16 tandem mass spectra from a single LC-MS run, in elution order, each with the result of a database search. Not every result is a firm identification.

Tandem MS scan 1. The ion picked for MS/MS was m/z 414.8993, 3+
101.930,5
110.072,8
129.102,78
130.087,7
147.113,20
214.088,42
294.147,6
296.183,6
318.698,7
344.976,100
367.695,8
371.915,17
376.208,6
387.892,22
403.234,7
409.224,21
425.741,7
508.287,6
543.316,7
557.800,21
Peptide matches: {"KKIEHDVVM[Oxidation]K": "99%"}
Mods: oxidation on M9
Elemental formula: C54H95N15O16S
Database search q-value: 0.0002
Protein: Leydig cell tumor 10 kDa protein homolog (D8Ertd738e, Q8R1F0)
Residues: 56-65
Annotated peaks: imm H at 110.072, b2++ at 129.102, y1-NH3 at 130.087, y1 at 147.113, y2 at 294.147, b5++ at 318.698, b6-NH3++ at 367.695, b6++ at 376.208, precursor-NH3+++ at 409.224, b7++ at 425.741, internal KIEH at 508.287, y5-CH4SO at 543.316, y9++ at 557.800

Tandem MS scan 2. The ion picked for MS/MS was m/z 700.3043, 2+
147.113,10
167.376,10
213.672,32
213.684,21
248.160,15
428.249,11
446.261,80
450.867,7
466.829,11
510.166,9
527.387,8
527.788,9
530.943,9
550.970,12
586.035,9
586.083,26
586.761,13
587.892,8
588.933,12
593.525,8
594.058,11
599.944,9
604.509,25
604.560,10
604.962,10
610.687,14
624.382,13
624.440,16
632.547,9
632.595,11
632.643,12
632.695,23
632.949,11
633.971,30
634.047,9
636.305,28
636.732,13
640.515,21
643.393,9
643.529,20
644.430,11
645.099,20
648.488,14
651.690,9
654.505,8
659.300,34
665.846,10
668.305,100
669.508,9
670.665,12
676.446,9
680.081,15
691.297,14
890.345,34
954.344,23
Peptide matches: {"EC[Carbamidomethyl]M[Oxidation]VM[Oxidation]RDPTTK": "90%"}
Mods: carbamidomethylation on C2, oxidation on M3 and oxidation on M5
Elemental formula: C54H94N16O21S3
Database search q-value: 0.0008
Annotated peaks: y1 at 147.113, y2 at 248.160, y4-H2O at 428.249, y4 at 446.261, precursor-CH4SO++ at 668.305, precursor-H2O++ at 691.297, b7-CH4SO at 890.345, b7 at 954.344

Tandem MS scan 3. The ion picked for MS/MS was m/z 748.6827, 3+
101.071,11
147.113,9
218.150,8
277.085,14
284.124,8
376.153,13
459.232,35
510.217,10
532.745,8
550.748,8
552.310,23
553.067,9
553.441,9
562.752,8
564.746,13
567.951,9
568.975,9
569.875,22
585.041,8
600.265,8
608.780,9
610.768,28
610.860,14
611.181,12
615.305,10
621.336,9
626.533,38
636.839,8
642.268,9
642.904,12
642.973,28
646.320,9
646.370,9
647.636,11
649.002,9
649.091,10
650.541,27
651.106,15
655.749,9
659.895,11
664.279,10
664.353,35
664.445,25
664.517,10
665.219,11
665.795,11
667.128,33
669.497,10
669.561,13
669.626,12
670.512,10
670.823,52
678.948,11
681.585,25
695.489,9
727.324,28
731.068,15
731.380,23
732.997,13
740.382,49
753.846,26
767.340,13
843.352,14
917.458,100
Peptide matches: {"M[Oxidation]EVDKPEPADAQPEDTKEAK": "90%"}
Mods: oxidation on M1
Elemental formula: C93H150N24O38S
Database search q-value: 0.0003
Protein: Histone acetyltransferase p300 (Ep300, B2RWS6)
Residues: 981-1000
Annotated peaks: imm Q at 101.071, y1 at 147.113, y2 at 218.150, b2 at 277.085, b3 at 376.153, y8++ at 459.232, b10++ at 564.746, b11++ at 600.265, y8 at 917.458

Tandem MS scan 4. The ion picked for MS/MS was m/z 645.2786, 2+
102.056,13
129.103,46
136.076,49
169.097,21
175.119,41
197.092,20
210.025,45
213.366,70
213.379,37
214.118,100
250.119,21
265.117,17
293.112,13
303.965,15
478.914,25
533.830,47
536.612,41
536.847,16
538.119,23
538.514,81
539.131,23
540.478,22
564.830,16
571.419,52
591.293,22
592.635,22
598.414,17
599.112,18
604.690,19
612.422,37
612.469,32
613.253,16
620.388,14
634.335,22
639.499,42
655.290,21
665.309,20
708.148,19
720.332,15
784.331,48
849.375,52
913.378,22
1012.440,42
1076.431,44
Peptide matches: {"VNYEESM[Oxidation]M[Oxidation]VR": "99%"}
Mods: oxidation on M7 and oxidation on M8
Elemental formula: C52H84N14O20S2
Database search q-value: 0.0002
Protein: Neuroguidin (Ngdn, Q9DB96)
Residues: 239-248
Annotated peaks: imm E at 102.056, imm Y at 136.076, y1 at 175.119, b2-NH3 at 197.092, b2 at 214.118, y5-CH4SO at 591.293, y5 at 655.290, y6-CH4SO at 720.332, y6 at 784.331, y7-CH4SO at 849.375, y7 at 913.378, y8-CH4SO at 1012.440, y8 at 1076.431

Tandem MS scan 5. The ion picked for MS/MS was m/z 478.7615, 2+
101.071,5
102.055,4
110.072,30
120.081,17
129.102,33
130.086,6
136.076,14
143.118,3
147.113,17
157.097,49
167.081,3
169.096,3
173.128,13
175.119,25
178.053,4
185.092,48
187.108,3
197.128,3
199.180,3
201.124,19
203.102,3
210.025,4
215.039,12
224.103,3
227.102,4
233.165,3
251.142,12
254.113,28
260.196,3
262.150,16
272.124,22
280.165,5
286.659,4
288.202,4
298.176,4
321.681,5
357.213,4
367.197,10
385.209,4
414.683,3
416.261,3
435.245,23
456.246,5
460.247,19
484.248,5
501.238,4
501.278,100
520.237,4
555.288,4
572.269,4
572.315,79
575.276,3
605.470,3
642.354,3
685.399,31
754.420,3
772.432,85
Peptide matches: {"SPSLAPTQR": "99%"}
Mods: none
Elemental formula: C40H69N13O14
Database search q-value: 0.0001
Protein: Tensin-2 (Tns2, Q8CGB6)
Residues: 931-939
Annotated peaks: imm Q at 101.071, a2 at 157.097, b2-H2O at 167.081, internal AP at 169.096, internal SL-CO at 173.128, y1 at 175.119, b2 at 185.092, internal SL at 201.124, y4++ at 251.142, b3-H2O at 254.113, b3 at 272.124, internal PSL-H2O at 280.165, y5++ at 286.659, internal PSL at 298.176, a4 at 357.213, b4-H2O at 367.197, b4 at 385.209, y8++ at 435.245, b5 at 456.246, y4-NH3 at 484.248, y4 at 501.278, y5-NH3 at 555.288, y5 at 572.315, y6 at 685.399, y7-H2O at 754.420, y7 at 772.432

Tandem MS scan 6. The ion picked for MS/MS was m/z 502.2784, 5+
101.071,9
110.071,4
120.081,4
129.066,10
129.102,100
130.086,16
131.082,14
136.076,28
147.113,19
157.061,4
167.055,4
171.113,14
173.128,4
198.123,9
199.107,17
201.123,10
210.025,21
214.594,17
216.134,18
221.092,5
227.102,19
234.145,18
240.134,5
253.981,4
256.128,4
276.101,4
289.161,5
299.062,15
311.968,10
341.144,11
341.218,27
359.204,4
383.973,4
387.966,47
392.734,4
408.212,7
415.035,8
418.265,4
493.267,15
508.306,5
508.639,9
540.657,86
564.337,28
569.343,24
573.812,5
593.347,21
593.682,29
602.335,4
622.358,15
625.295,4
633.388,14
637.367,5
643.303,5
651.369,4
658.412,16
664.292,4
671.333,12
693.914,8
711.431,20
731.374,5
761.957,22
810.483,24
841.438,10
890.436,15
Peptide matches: {"SKPENSSSAPTGVKPVRPGAAAALSK": "99%"}
Mods: none
Elemental formula: C107H183N33O36
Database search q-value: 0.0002
Protein: Cytospin-A (Specc1l, Q2KN98)
Residues: 26-51
Annotated peaks: internal GA-CO at 101.071, internal GA at 129.066, y1-H2O at 129.102, y1-NH3 at 130.086, y1 at 147.113, b2-H2O at 198.123, b2-NH3 at 199.107, y4-NH3++ at 201.123, b2 at 216.134, internal PE at 227.102, y2 at 234.145, internal SAP at 256.128, internal PEN at 341.144, y4 at 418.265, y16+++ at 508.306, y17+++ at 540.657, y18+++ at 564.337, y12++ at 569.343, y19+++ at 593.347, y19+++ 13C at 593.682, y20+++ at 622.358, b6-H2O at 625.295, y13++ at 633.388, b6 at 643.303, y21+++ at 651.369, y15++ at 711.431, y16++ at 761.957, y17++ at 810.483

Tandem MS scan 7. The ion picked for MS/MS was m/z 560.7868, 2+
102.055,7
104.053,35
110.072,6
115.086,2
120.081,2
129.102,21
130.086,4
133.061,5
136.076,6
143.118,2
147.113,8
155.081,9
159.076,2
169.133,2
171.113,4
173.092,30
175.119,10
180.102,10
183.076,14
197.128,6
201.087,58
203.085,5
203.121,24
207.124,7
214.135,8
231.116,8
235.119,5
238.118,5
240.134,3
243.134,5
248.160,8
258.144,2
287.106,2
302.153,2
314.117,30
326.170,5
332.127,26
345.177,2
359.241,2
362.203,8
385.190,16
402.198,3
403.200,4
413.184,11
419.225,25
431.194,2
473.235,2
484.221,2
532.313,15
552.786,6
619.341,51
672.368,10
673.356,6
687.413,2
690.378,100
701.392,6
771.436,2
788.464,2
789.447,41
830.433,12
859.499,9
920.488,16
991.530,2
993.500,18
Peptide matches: {"EAMVASLGNTK": "99%"}
Mods: none
Elemental formula: C46H81N13O17S
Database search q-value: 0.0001
Protein: Adenylate kinase isoenzyme 5 (Ak5, Q920P5)
Residues: 446-456
Annotated peaks: a1 at 102.055, imm M at 104.053, y1-H2O at 129.102, y1-NH3 at 130.086, internal VA-CO at 143.118, y1 at 147.113, internal AS at 159.076, internal VA at 171.113, a2 at 173.092, b2-H2O at 183.076, b2 at 201.087, internal AM at 203.085, internal MV-CO at 203.121, internal MV at 231.116, y2 at 248.160, y5-NH3++ at 258.144, internal AMV at 302.153, b3-H2O at 314.117, b3 at 332.127, y3-NH3 at 345.177, y3 at 362.203, y4-NH3 at 402.198, a4 at 403.200, b4-H2O at 413.184, y4 at 419.225, b4 at 431.194, b5-H2O at 484.221, y5 at 532.313, y6 at 619.341, y7-H2O at 672.368, y7-NH3 at 673.356, y7 at 690.378, y8-H2O at 771.436, y8 at 789.447, y9 at 920.488, y10 at 991.530

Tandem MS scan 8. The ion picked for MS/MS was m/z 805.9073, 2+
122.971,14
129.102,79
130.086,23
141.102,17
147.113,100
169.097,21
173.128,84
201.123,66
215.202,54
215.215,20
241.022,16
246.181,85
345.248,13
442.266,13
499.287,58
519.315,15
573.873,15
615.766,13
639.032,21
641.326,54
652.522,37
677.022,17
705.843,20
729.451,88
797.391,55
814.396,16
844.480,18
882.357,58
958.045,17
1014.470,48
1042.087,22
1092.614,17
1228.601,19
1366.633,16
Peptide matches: {"SLEGENHDPLSSVVK": "99%"}
Mods: none
Elemental formula: C68H111N19O26
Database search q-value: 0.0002
Protein: Nestin (Nes, Q6P5H2)
Residues: 977-991
Annotated peaks: y1-H2O at 129.102, y1-NH3 at 130.086, y1 at 147.113, a2 at 173.128, b2 at 201.123, y2 at 246.181, y3 at 345.248, y5 at 519.315, y12++ at 641.326, y13++ at 705.843, y7 at 729.451, precursor-NH3++ at 797.391, y8 at 844.480, b8 at 882.357

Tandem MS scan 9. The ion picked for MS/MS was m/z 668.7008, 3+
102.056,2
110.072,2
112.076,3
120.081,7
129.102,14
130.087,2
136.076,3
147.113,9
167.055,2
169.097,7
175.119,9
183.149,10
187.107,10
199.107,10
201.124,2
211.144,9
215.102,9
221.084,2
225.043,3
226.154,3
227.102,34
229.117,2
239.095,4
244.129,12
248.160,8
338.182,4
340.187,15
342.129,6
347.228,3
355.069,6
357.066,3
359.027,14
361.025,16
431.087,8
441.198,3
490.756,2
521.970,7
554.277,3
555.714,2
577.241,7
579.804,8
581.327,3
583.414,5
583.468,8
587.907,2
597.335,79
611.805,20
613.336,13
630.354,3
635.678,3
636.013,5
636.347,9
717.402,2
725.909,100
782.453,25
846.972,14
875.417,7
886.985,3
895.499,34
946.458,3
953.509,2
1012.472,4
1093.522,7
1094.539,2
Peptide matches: {"VDPELPKPLRNDQEVVR": "90%"}
Mods: none
Elemental formula: C87H146N26O28
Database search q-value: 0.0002
Protein: Nestin (Nes, Q6P5H2)
Residues: 1067-1083
Annotated peaks: imm E at 102.056, y1 at 175.119, a2 at 187.107, b2 at 215.102, internal PEL at 340.187, internal DPE at 342.129, b4 at 441.198, b5 at 554.277, y15+++ at 597.335, y10++ at 613.336, y5 at 630.354, y16+++ at 635.678, y16+++ 13C at 636.013, y16+++ 13C2 at 636.347, y12-NH3++ at 717.402, y12++ at 725.909, y13++ at 782.453, y14++ at 846.972, y15-NH3++ at 886.985, y15++ at 895.499

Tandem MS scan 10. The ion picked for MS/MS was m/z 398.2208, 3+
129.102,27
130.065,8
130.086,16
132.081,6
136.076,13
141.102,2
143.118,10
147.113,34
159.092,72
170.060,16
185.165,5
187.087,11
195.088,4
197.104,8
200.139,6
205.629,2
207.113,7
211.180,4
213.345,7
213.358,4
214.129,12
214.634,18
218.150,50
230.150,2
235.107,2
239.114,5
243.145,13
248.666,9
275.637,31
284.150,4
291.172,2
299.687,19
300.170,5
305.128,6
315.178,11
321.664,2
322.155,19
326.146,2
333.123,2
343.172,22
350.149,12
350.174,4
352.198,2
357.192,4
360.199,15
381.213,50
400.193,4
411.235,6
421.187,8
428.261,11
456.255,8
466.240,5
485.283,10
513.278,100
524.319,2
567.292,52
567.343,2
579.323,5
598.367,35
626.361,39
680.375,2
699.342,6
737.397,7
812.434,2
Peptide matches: {"GREIGLWYAK": "99%"}
Mods: none
Elemental formula: C56H85N15O14
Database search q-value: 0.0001
Protein: ATP-dependent DNA/RNA helicase DHX36 (Dhx36, Q8VHK9)
Residues: 52-61
Annotated peaks: y1-H2O at 129.102, y1-NH3 at 130.086, imm Y at 136.076, y1 at 147.113, imm W at 159.092, b2-NH3 at 197.104, y2-H2O at 200.139, internal YA-CO at 207.113, b2 at 214.129, y2 at 218.150, internal YA at 235.107, y4-NH3++ at 275.637, y4++ at 284.150, internal LW at 300.170, a3 at 315.178, internal WY-CO at 322.155, b3-NH3 at 326.146, b3 at 343.172, internal WY at 350.149, internal GLW at 357.192, y3 at 381.213, internal WYA at 421.187, a4 at 428.261, b4 at 456.255, a5 at 485.283, b5 at 513.278, y4 at 567.292, a6 at 598.367, b6 at 626.361, y5 at 680.375, y6 at 737.397, b7 at 812.434

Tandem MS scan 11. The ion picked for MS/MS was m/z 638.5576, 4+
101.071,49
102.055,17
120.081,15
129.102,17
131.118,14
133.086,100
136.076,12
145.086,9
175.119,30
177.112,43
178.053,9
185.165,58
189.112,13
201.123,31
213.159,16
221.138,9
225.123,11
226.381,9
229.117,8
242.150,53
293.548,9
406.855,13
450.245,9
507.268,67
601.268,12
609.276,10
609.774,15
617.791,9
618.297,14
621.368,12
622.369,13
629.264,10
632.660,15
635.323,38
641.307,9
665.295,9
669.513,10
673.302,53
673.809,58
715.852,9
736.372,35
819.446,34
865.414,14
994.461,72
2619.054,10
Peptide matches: {"LQEDKEQM[Oxidation]AQQLVEETQGFQR": "99%"}
Mods: oxidation on M8
Elemental formula: C106H171N31O40S
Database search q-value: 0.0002
Protein: Plectin (Plec, Q9QXS1)
Residues: 2491-2511
Annotated peaks: imm Q at 101.071, imm E at 102.055, imm F at 120.081, y1 at 175.119, b2-NH3 at 225.123, b2 at 242.150, y3 at 450.245, y4 at 507.268, b10++ at 609.276, y5-NH3 at 618.297, y5 at 635.323, b11++ at 673.302, b11++ 13C at 673.809, y6 at 736.372, y7 at 865.414, y8 at 994.461

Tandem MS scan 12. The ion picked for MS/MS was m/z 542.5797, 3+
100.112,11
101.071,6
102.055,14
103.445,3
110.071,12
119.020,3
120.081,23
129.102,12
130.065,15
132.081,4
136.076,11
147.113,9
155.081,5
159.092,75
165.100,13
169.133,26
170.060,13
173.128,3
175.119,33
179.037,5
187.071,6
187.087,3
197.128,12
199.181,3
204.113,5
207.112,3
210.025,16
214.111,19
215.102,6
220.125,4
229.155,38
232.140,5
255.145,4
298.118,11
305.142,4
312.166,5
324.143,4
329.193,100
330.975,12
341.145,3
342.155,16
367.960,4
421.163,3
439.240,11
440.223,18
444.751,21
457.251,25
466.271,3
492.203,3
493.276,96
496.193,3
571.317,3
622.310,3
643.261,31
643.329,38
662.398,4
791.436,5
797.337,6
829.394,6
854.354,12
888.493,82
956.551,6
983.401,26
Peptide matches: {"FGHWDPGGEWQPGR": "99%"}
Mods: none
Elemental formula: C75H96N22O20
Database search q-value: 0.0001
Protein: Endonuclease 8-like 1 (Neil1, Q8K4Q6)
Residues: 120-133
Annotated peaks: imm Q at 101.071, imm E at 102.055, imm H at 110.071, imm F at 120.081, internal PG at 155.081, imm W at 159.092, y3++ at 165.100, y1 at 175.119, internal GE at 187.071, b2-H2O at 187.087, y2 at 232.140, y3-NH3 at 312.166, b3-H2O at 324.143, y3 at 329.193, internal PGGE at 341.145, b3 at 342.155, y4-H2O at 439.240, y4-NH3 at 440.223, y4 at 457.251, b9++ at 492.203, internal GHWD at 496.193, b5 at 643.261, y5 at 643.329, b7 at 797.337, y7 at 829.394, b8 at 854.354, b9 at 983.401

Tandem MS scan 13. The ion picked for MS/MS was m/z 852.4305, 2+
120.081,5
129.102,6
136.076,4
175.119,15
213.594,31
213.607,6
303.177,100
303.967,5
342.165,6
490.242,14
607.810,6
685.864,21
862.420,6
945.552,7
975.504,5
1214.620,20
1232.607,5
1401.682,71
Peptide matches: {"AFDRPIC[Carbamidomethyl]EALLDQR": "90%"}
Mods: carbamidomethylation on C7
Elemental formula: C73H118N22O23S
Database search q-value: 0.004
Protein: Endonuclease 8-like 1 (Neil1, Q8K4Q6)
Residues: 156-169
Annotated peaks: imm F at 120.081, y1 at 175.119, y2 at 303.177, b4 at 490.242, y10++ at 607.810, y11++ at 685.864, y10 at 1214.620, b12 at 1401.682

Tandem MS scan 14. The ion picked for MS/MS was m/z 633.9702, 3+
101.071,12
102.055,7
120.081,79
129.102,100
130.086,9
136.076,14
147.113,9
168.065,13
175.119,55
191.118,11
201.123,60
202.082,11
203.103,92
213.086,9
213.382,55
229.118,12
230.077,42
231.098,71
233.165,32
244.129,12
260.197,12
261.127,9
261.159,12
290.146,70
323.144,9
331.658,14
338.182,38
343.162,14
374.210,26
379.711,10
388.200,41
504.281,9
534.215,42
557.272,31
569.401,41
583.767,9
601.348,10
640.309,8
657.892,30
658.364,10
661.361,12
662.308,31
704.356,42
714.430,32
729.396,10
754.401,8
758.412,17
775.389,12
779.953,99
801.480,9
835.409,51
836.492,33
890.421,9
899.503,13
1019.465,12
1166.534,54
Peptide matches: {"TEFDKLFEDLKEDDR": "99%"}
Mods: none
Elemental formula: C83H126N20O31
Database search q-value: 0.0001
Protein: Helicase-like transcription factor (Hltf, Q6PCN7)
Residues: 212-226
Annotated peaks: imm E at 102.055, imm F at 120.081, y1 at 175.119, internal DL-CO at 201.123, a2 at 203.103, b2-H2O at 213.086, internal DL at 229.118, b2 at 231.098, internal LF-CO at 233.165, internal DK at 244.129, internal LF at 261.159, y2 at 290.146, y5-NH3++ at 323.144, y5++ at 331.658, y6++ at 388.200, internal FDKL at 504.281, y4 at 534.215, y13+++ at 557.272, y9++ at 583.767, y10++ at 640.309, y5 at 662.308, y11++ at 704.356, y6 at 775.389, y13++ at 835.409, y7 at 890.421, y8 at 1019.465, y9 at 1166.534

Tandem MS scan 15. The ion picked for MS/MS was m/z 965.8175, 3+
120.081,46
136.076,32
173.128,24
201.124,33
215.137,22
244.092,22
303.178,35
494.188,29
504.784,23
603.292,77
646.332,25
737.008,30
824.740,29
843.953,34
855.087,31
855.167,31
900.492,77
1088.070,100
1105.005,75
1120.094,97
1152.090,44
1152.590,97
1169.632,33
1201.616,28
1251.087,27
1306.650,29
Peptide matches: {"YSNEVQDM[Oxidation]ILSNAVADRIPIAM[Oxidation]SGIR": "60%", "something unlisted": "40%"}
Annotated peaks: imm Y at 136.076, b4 at 494.188, y16++ at 843.953, y17++ at 900.492, y20++ at 1088.070, y21-CH4SO++ at 1120.094, y21++ at 1152.090, y21++ 13C at 1152.590, y22-CH4SO++ at 1169.632, y22++ at 1201.616

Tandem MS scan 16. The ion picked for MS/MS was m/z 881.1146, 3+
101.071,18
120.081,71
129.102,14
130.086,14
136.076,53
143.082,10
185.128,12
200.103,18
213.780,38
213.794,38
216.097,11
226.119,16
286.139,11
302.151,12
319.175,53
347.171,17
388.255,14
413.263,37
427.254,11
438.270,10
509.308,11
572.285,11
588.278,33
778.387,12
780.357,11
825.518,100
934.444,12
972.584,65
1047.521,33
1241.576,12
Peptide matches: {"AAGFPQYAQLYEDSQFPINIAAVK": "90%"}
Mods: none
Elemental formula: C123H181N29O36
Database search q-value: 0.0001
Protein: StAR-related lipid transfer protein 13 (Stard13, Q923Q2)
Residues: 69-92
Annotated peaks: imm Q at 101.071, imm F at 120.081, y1-H2O at 129.102, y1-NH3 at 130.086, imm Y at 136.076, b2 at 143.082, internal IA at 185.128, b3 at 200.103, internal SQ at 216.097, internal PQ at 226.119, internal GFP at 302.151, a4 at 319.175, b4 at 347.171, y4 at 388.255, y8++ at 413.263, internal PINI at 438.270, internal PINIA at 509.308, b6 at 572.285, internal PQYAQ at 588.278, y8 at 825.518, b9 at 934.444, y9 at 972.584, b10 at 1047.521

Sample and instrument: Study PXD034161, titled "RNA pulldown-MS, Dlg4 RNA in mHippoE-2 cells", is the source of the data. The sample was prepared from Mus musculus. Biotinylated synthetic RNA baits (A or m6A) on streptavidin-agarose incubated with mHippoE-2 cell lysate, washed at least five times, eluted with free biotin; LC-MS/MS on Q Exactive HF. Proteolysis: trypsin. Run on Q Exactive HF.